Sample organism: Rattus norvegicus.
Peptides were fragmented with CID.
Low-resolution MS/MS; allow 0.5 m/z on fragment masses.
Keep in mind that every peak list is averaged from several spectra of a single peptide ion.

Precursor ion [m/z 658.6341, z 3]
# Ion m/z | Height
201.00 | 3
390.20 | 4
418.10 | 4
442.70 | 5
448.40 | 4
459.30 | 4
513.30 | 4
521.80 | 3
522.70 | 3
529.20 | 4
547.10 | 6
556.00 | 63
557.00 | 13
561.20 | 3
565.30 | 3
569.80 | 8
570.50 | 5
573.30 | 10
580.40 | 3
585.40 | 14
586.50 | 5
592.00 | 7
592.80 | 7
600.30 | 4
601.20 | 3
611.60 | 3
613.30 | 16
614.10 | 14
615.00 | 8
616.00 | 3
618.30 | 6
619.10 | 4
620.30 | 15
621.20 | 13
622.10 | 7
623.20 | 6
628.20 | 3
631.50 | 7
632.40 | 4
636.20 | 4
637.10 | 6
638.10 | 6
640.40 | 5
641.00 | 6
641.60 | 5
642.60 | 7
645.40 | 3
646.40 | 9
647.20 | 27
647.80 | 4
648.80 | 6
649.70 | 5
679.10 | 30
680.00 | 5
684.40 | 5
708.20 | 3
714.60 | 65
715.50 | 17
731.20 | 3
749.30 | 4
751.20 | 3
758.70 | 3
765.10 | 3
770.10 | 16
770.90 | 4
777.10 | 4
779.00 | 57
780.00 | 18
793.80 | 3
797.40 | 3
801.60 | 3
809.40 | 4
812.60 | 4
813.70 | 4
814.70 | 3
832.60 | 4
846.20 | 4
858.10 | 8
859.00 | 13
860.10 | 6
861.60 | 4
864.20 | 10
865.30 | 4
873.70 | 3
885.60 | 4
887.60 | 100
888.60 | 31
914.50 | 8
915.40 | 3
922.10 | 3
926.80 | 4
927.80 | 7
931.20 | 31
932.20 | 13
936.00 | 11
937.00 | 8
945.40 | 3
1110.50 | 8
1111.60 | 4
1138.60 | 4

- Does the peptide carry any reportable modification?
  Yes, it bears carbamidomethylation on C4 and carbamidomethylation on C15.

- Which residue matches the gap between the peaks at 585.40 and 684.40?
  Difference 99.00, in line with valine (V) (residue mass 99.07).

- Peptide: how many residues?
  It contains 17 residues.

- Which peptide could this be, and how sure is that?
  LSGC[+57.0215]EAMDPESLVHC[+57.0215]LR
Conf.: confident

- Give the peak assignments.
  418.10 (b4+), 556.00 (y9++), 573.30 (y14+++), 585.40 (y4+), 586.50 (y4+ M+1), 613.30 (y10++), 618.30 (b6+), 679.10 (y11++), 684.40 (y5+), 714.60 (y12++), 749.30 (b7+), 770.10 (y13-H2O++), 779.00 (y13++), 797.40 (y6+), 859.00 (y14++), 864.20 (b8+), 865.30 (b8+ M+1), 887.60 (y15++), 931.20 (y16++), 1110.50 (y9+), 1111.60 (y9+ M+1)